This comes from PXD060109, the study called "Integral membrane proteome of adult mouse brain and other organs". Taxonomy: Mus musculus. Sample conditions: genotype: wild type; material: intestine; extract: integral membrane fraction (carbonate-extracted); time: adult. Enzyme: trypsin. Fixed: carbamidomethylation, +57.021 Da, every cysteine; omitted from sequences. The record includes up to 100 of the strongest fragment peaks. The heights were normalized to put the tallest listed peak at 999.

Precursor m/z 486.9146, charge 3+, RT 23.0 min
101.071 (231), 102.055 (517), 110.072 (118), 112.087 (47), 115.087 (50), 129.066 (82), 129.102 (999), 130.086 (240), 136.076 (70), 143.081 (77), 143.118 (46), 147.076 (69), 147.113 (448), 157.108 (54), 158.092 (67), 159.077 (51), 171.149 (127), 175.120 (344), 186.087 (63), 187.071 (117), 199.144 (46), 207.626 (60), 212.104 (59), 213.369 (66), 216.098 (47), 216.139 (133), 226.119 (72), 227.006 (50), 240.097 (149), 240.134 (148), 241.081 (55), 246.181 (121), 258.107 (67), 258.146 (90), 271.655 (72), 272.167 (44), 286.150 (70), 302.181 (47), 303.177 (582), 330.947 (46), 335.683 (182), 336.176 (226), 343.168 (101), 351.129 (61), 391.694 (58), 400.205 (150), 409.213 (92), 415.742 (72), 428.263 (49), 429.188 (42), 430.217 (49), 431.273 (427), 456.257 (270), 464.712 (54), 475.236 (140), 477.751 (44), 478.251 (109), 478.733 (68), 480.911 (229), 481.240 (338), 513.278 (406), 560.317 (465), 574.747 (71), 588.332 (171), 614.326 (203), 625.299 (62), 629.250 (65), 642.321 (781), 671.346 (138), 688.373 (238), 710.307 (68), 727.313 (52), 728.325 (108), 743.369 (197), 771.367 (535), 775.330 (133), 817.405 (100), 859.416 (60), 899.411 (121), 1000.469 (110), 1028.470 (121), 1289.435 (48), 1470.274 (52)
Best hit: REGLGEEQEKGAR, probability 99%
Modifications: none; Theoretical neutral mass: 1457.7223 Da; Bonds covered: 10 of 12; From protein: Sterol O-acyltransferase 2 (Soat2, O88908); Location: 11-23; Organism: Mus musculus; Stretches of unproven order: R1-E2, G11-A12
Ions assigned: 101.07 is Imm-Q, 102.06 is Imm-E, 112.09 is Imm-R-NH3, 129.07 is internal-GA, 157.11 is y1-H2O, 158.09 is y1-NH3, 159.08 is internal-EG-CO, 175.12 is y1, 187.07 is internal-EG, 207.63 is y4-NH3++, 216.14 is y4++, 240.10 is internal-EQ-H2O, 240.13 is internal-EK-H2O, 258.11 is internal-EQ, 258.15 is internal-EK, 271.66 is y5-H2O++, 286.15 is b2, 303.18 is y3, 335.68 is y6-H2O++, 336.18 is y6-NH3++, 343.17 is b3, 400.21 is y7-H2O++, 409.21 is y7++, 428.26 is a4, 431.27 is y4, 456.26 is b4, 480.91 is precursor-H2O+++, 481.24 is precursor-NH3+++, 513.28 is b5, 560.32 is y5, 614.33 is a6, 625.30 is b6-NH3, 642.32 is b6, 671.35 is y6-NH3, 688.37 is y6, 743.37 is a7, 771.37 is b7, 817.41 is y7, 899.41 is b8, 1000.47 is a9, 1028.47 is b9